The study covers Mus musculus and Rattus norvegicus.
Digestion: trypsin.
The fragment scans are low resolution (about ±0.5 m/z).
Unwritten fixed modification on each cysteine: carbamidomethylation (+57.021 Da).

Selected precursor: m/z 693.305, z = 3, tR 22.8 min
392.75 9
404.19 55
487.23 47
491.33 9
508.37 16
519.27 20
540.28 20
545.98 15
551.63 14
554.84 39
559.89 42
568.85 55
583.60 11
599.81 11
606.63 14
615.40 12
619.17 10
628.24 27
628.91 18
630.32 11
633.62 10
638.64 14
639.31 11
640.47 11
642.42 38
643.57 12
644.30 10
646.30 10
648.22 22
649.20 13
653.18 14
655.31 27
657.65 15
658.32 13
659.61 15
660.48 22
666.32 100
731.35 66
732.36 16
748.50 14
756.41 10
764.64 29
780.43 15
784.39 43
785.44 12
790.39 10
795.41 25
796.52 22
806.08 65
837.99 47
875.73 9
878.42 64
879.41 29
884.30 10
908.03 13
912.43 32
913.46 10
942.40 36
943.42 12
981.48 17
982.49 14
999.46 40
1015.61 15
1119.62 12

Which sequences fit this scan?
RGSGEPAEQSHFM[Oxidation]EDGTAR
Confidence in the match: very strong

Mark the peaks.
y(4)+ 404.19
y(5)+ 519.27
y(6)+ 648.22
y(7)+ 795.41
y(8)+ 942.40
y(9)++ 540.28
b(5)+ 487.23
b(7)+ 655.31
b(8)+ 784.39
b(8)++ 392.75
b(9)+ 912.43
b(10)+ 999.46
b(11)++ 568.85
b(12)++ 642.42
b(14)++ 780.43
b(15)++ 837.99
y(6)-H2O+ 630.32
b(10)-H2O+ 981.48
b(11)-H2O++ 559.89
b(17)-H2O++ 908.03
a(8)+ 756.41
b(8)+ 13C 785.44
b(9)+ 13C 913.46
y(8)+ 13C 943.42

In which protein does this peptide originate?
Caskin-1 (Caskin1, Q6P9K8, Mus musculus), residues 1081 to 1099.